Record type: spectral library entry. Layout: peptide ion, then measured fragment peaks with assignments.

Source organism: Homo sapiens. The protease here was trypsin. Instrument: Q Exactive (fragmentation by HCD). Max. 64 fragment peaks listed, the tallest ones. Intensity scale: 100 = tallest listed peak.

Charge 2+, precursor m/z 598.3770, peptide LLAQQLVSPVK
200.103 16 (internal-AQ)
200.139 14
200.183 8
201.123 5
207.113 4
214.119 7
214.154 3 (internal-QL-CO)
215.140 6
217.081 3
227.175 55 (b2)
228.133 8
229.118 3
240.097 5
242.150 6 (internal-QL)
246.181 5 (y2)
257.124 6 (internal-QQ)
284.160 5 (internal-VSP)
288.118 3
290.145 19
298.212 7 (b3)
299.171 18
311.135 4
313.189 6 (internal-LAQ)
325.187 6
328.161 13 (internal-AQQ)
341.219 4 (internal-QLV)
343.234 44 (y3)
353.180 8
370.209 3 (internal-QQL)
379.221 5
381.167 3
412.255 10 (y4-H2O)
426.269 3 (b4)
430.265 66 (y4)
440.765 9 (y8-H2O^2)
441.245 11 (internal-LAQQ)
452.250 4
517.371 5
529.336 25 (y5)
540.310 5
554.327 5 (b5)
600.309 7
627.345 4
642.418 31 (y6)
660.388 4
669.283 18
738.366 3
741.363 4
752.461 6 (y7-H2O)
753.453 18 (y7-NH3)
757.426 4
770.476 36 (y7)
782.367 17
880.520 4 (y8-H2O)
881.513 18 (y8-NH3)
895.458 5
898.536 25 (y8)
934.531 3
952.551 8 (y9-NH3)
969.571 100 (y9)
1009.496 9
1023.505 7
1024.496 9
1082.658 11 (y10)
P(correct): 99%

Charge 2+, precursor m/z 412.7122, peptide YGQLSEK
201.123 8
204.063 6
216.135 6
216.675 5
221.092 9 (b2)
226.156 6
227.137 8
230.150 7
234.144 7
240.134 7
243.423 5
258.145 21 (y2-H2O)
274.186 6
276.153 7 (y2)
282.108 7
299.171 13 (internal-GQL)
301.141 42
349.157 10 (b3)
363.187 40 (y3)
384.215 6
387.216 7
417.118 7
425.214 28
434.231 9
476.273 15 (y4)
477.270 10
554.259 43
561.779 7
563.318 7
587.306 22 (y5-NH3)
588.296 8
593.395 7
602.321 11
604.333 9 (y5)
644.324 10 (y6-NH3)
655.304 79
661.351 100 (y6)
665.287 9
667.306 10
729.079 8
826.756 9
P(correct): 99%

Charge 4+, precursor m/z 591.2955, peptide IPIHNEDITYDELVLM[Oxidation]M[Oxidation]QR
201.123 8
213.160 6
226.118 8
237.123 11
245.076 22
257.248 13
279.097 18
301.096 6
301.274 12
303.177 6 (y2)
327.202 17
355.670 13 (y5^2)
359.203 6
380.144 21 (internal-TYD)
386.213 7 (y3-CH4SO)
408.140 11 (internal-YDE)
410.202 7 (b7^2)
450.211 12 (y3)
451.721 8
469.253 13
495.389 100
506.793 9
508.266 12 (b9-H2O^2)
509.187 6 (internal-TYDE)
512.210 7
512.416 22
517.269 7 (b9^2)
533.249 32 (y4-CH4SO)
535.248 6
537.316 11
582.337 30
583.831 20
597.248 42 (y4)
646.333 60 (y5-CH4SO)
648.331 7
656.315 18 (b11^2)
681.406 17
685.431 6
706.316 14 (internal-PIHNED)
710.332 59 (y5)
721.328 7
745.400 28 (y6-CH4SO)
747.393 6
760.374 7
791.402 6 (a7)
809.400 20 (y6)
813.446 6
814.475 6
819.398 36 (b7)
821.395 6
902.447 10
903.430 7
920.447 10
927.559 6
932.482 31 (b8)
996.524 26
1012.573 5
1015.523 20 (b9-H2O)
1033.534 17 (b9)
1196.591 7 (b10)
1311.609 9 (b11)
1312.620 11 (b11 isotope)
1327.580 8
1440.669 15 (b12)
P(correct): 99%

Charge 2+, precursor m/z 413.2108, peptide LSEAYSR
201.123 13 (b2)
207.114 3
217.081 7 (internal-SE)
218.148 4
223.108 4 (internal-YS-CO)
245.123 9 (y2-NH3)
251.101 3 (internal-YS)
262.150 9 (y2)
276.929 4
288.119 6 (internal-SEA)
301.141 18
312.156 6 (b3-H2O)
312.910 4
333.715 3
366.866 6
408.190 4 (y3-NH3)
425.216 17 (y3)
427.265 5
470.483 4
479.223 5 (y4-NH3)
496.251 50 (y4)
607.283 7 (y5-H2O)
625.294 63 (y5)
630.587 4
678.344 4
694.314 14 (y6-H2O)
712.203 6
712.325 100 (y6)
722.307 7
P(correct): 99%

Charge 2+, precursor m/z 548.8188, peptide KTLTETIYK
201.124 10
202.086 12
204.134 18
215.138 11
223.108 11
230.114 6
230.150 10 (b2)
246.180 8
252.110 8
265.118 52
275.103 7
288.150 8
291.166 15
292.164 8 (y2-H2O)
293.113 30
296.663 23
310.177 39 (y2)
314.137 10 (internal-TET-H2O)
321.156 11
326.171 6
332.147 9 (internal-TET)
342.132 6
362.135 10
380.143 9
388.219 100
417.241 6
423.260 13 (y3)
427.217 13
445.229 12 (internal-TLTE)
454.304 9
456.257 7
465.226 6
503.249 10
508.726 7
510.254 11
524.308 15 (y4)
528.265 6
539.809 13 (parent-H2O^2)
540.303 14 (parent-NH3^2)
557.778 8
604.289 17
619.302 8
635.388 7
641.348 7
653.347 8 (y5)
656.355 10 (b6-H2O)
674.367 9 (b6)
717.370 6
754.396 31 (y6)
759.343 7
769.439 13 (b7-H2O)
786.393 6
787.452 10 (b7)
804.410 35
813.371 6
831.378 18
852.361 6
867.477 46 (y7)
919.439 18
920.428 7
928.436 9
950.518 15 (b8)
965.434 6
968.530 59 (y8)
P(correct): 99%

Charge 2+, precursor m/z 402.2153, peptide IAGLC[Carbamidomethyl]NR
200.138 2
201.123 20
211.108 3
221.084 8
225.043 33
227.022 4
229.118 8
230.629 9
239.095 36
242.149 9 (b3)
248.160 5
255.144 2
266.909 2
272.134 4 (y2-NH3)
275.079 3 (internal-C[Carbamidomethyl]N)
286.302 2
288.200 3
289.164 3 (y2)
295.050 2
295.103 27
296.103 6
299.061 9
313.115 5
352.664 3
363.198 7
415.137 3
424.226 2
432.168 7 (y3-NH3)
442.241 3
443.226 3
449.192 18 (y3)
460.251 46
499.299 5
562.279 7 (y4)
573.335 13
594.302 3
602.277 3 (y5-NH3)
619.298 99 (y5)
621.295 8
625.342 4
633.315 2
673.311 3 (y6-NH3)
690.335 100 (y6)
P(correct): 99%